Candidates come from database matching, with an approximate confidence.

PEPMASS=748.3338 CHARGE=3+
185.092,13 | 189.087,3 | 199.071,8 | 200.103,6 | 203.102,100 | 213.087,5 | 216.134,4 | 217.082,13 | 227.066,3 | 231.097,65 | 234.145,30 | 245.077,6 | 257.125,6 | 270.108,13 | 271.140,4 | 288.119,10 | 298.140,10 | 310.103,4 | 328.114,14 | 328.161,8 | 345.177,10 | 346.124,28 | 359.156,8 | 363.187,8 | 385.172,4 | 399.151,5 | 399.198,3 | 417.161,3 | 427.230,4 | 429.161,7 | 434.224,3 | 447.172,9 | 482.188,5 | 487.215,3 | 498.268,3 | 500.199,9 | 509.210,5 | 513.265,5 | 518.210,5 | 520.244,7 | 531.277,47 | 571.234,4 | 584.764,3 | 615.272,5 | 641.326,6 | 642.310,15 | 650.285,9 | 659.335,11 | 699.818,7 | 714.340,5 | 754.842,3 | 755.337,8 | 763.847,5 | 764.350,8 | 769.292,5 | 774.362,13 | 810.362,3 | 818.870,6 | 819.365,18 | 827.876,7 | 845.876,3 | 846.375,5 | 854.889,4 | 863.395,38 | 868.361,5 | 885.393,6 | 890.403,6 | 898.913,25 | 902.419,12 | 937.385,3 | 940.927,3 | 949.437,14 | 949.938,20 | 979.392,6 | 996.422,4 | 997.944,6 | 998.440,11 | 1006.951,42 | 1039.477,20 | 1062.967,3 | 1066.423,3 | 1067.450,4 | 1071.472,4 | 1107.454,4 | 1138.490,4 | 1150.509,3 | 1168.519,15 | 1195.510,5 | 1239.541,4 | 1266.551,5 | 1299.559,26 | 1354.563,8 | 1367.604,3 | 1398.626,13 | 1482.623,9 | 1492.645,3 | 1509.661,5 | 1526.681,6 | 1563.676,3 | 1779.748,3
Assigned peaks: y2 = 234.145 | y3 = 363.187 | y4 = 434.224 | y5 = 531.277 | y6 = 659.335 | y7 = 774.362 | y8 = 902.419 | y9 = 1039.477 | y9^2 = 520.244 | y10 = 1168.519 | y10^2 = 584.764 | y11 = 1299.559 | y11^2 = 650.285 | y12 = 1398.626 | y12^2 = 699.818 | y13 = 1526.681 | y13^2 = 763.847 | y14^2 = 827.876 | y15^2 = 863.395 | y16^2 = 898.913 | y17^2 = 949.437 | y18^2 = 1006.951 | y19^2 = 1071.472 | b2 = 231.097 | b3 = 346.124 | b4 = 447.172 | b5 = 518.210 | y2-H2O = 216.134 | y3-H2O = 345.177 | y5-H2O = 513.265 | y6-H2O = 641.326 | y6-NH3 = 642.310 | y8-NH3 = 885.393 | y10-H2O = 1150.509 | y13-NH3 = 1509.661 | y13-H2O^2 = 754.842 | y13-NH3^2 = 755.337 | y14-H2O^2 = 818.870 | y14-NH3^2 = 819.365 | y15-NH3^2 = 854.889 | y16-NH3^2 = 890.403 | y17-NH3^2 = 940.927 | y18-H2O^2 = 997.944 | y18-NH3^2 = 998.440 | y19-NH3^2 = 1062.967 | b2-H2O = 213.087 | b3-H2O = 328.114 | b4-H2O = 429.161 | b5-H2O = 500.199 | b6-H2O = 571.234 | b18-H2O^2 = 996.422 | a2 = 203.102 | int. DT-CO = 189.087 | int. DT-H2O = 199.071 | int. AQ = 200.103 | int. DT = 217.082 | int. ED-H2O = 227.066 | int. ED = 245.077 | int. QQ = 257.125 | int. DTA-H2O = 270.108 | int. AAQ = 271.140 | int. DTA = 288.119 | int. PAE = 298.140 | int. AQQ = 328.161 | int. DTAA = 359.156 | int. PAES = 385.172 | int. AAQQ = 399.198 | int. EDTA = 417.161 | int. AQQV = 427.230 | int. HQDQ = 509.210 | y13^2 13C = 764.350 | y17^2 13C = 949.938
Putative peptide: TEDTAAQQVMEHQDQPAESK
How sure: very strong, 99%
Modified residues: none | Theoretical neutral mass: 2241.9808 Da | Mass error: -0.5 ppm | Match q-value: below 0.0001 | Taxon: Chaetomium thermophilum | Order not fixed by the main ion series: S19-K20

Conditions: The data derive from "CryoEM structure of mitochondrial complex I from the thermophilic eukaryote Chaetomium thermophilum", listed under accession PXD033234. The sample material stems from Thermochaetoides thermophila. Recorded for this sample: material: purified mitochondrial complex I. The digestion used trypsin. Spectra from Orbitrap Fusion Lumos, fragmentation method HCD.